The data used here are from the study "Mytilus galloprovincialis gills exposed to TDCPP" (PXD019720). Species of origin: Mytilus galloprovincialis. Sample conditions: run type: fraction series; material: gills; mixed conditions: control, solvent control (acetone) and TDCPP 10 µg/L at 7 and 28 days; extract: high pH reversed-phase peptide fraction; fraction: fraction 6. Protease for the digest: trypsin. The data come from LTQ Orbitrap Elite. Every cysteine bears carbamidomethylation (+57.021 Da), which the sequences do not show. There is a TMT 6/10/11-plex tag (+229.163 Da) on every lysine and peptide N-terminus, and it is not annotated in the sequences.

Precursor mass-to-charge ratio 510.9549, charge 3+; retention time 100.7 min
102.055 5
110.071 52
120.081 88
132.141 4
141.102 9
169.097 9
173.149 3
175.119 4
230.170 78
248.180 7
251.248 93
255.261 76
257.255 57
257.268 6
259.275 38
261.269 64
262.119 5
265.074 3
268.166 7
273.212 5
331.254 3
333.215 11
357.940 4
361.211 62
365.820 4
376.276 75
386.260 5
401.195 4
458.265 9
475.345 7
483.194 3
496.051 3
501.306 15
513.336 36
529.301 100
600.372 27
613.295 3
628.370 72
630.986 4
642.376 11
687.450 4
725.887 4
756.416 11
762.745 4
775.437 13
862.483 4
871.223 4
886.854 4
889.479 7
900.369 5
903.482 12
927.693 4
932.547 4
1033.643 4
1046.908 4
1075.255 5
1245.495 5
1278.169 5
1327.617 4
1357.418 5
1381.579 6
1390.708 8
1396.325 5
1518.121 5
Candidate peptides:
1. MPAVFNEHK | almost certain
Precursor mass error: -0.1 ppm | Bond coverage: 8 of 8 | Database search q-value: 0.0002 | Protein's organism: Mytilus galloprovincialis | Order taken from the database: none
Annotation: immonium E at 102.06, immonium H at 110.07, immonium F at 120.08, internal-PA-CO at 141.10, internal-PA at 169.10, tag ion at 230.17, internal-FN at 262.12, internal-PAV at 268.17, a1 at 333.22, b1 at 361.21, y1 at 376.28, b2 at 458.27, a3 at 501.31, y2 at 513.34, b3 at 529.30, a4 at 600.37, b4 at 628.37, y3 at 642.38, y4 at 756.42, b5 at 775.44, b6 at 889.48, y5 at 903.48